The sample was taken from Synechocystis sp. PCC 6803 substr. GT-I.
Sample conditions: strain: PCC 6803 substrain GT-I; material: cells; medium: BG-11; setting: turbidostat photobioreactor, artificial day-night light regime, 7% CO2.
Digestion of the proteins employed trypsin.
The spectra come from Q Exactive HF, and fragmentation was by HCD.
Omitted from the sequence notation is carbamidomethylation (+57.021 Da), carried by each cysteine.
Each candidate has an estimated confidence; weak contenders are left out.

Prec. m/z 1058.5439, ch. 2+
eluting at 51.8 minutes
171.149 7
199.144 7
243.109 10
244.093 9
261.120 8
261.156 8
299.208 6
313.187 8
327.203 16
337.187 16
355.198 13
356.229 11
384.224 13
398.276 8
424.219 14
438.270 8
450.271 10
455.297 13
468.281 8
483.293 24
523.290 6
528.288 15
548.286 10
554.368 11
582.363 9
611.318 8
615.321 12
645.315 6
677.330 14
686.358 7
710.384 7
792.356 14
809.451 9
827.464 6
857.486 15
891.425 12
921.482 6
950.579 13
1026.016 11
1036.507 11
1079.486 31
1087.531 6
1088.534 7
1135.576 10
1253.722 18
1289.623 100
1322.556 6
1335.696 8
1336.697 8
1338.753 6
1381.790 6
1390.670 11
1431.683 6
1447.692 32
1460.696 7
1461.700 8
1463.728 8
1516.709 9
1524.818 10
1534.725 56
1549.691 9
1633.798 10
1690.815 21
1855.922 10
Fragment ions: a2 = 171.149, b2 = 199.144, b4 = 313.187, int VGGL = 327.203, a6 = 455.297, b6 = 483.293, y5 = 548.286, a7 = 554.368, b7 = 582.363, y12^2 = 645.315, y6 = 677.330, y7 = 792.356, b10-H2O = 809.451, b10 = 827.464, y8 = 891.425, y10 = 1079.486, y12 = 1289.623, y13 = 1390.670, y14 = 1447.692, y15-H2O = 1516.709, y15 = 1534.725, y16 = 1633.798, y17 = 1690.815
ID: VVGGLGVSGTPIGMVDEGCAIK
Chance of being right: 99%
Modified residues: only the fixed ones
Monoisotopic mass: 2115.0704 Da
Matched intensity: 53%
Cleavages seen: 13 of 21
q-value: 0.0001
Protein: Sll1307 protein (sll1307, P73596)
Location: 144-165